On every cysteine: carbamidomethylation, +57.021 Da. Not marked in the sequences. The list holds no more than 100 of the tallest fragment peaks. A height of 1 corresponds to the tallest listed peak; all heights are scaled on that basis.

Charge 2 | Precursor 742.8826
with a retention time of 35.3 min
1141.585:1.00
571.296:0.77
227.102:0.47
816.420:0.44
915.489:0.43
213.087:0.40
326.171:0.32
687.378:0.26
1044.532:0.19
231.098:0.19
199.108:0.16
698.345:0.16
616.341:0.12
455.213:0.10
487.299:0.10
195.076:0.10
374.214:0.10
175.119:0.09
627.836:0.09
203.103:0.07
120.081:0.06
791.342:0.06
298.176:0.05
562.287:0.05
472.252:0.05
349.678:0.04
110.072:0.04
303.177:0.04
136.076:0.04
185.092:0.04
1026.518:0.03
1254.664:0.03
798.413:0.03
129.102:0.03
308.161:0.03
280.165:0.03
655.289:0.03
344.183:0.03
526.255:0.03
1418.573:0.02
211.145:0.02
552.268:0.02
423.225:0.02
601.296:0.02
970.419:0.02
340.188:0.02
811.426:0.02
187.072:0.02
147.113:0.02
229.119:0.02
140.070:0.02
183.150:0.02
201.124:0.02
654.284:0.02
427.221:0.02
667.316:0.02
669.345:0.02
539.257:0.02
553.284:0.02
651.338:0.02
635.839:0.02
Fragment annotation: y1 at 175.119 | internal LP-28 at 183.150 | internal PE-28 at 199.108 | internal EV-28 at 201.124 | a2 at 203.103 | internal LP at 211.145 | b2-18 at 213.087 | internal PE at 227.102 | internal EV at 229.119 | b2 at 231.098 | y2 at 303.177 | b3-18 at 326.171 | internal LPE at 340.188 | b3 at 344.183 | y3 at 374.214 | b4-18 at 423.225 | internal PEVE at 455.213 | y4 at 487.299 | internal PEVEA at 526.255 | b5-18 at 552.268 | y10-18^2 at 562.287 | y10^2 at 571.296 | y5 at 616.341 | y11^2 at 627.836 | b6-18 at 651.338 | internal PEVEAE at 655.289 | b6 at 669.345 | y6 at 687.378 | y7-18 at 798.413 | y7 at 816.420 | y8 at 915.489 | y9-18 at 1026.518 | y9 at 1044.532 | y10 at 1141.585 | y11 at 1254.664
Leading candidate: ETLPEVEAELAQR (0.99)
Chemical formula: C63H105N17O24 | Calculated mass: 1483.7518 Da | Bonds covered: 11 of 12 | Precursor neutral mass: 1483.751 Da | Residues whose order the peaks leave open: E1-T2

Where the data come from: In terms of species, the sample is from Homo sapiens. Experimental condition: run type: fraction series; strain: Hep3B; material: cells; health: hepatocellular carcinoma; method: Q Exactive, data-dependent LC-MS/MS; fraction: fraction 19. The method of fragmentation was HCD.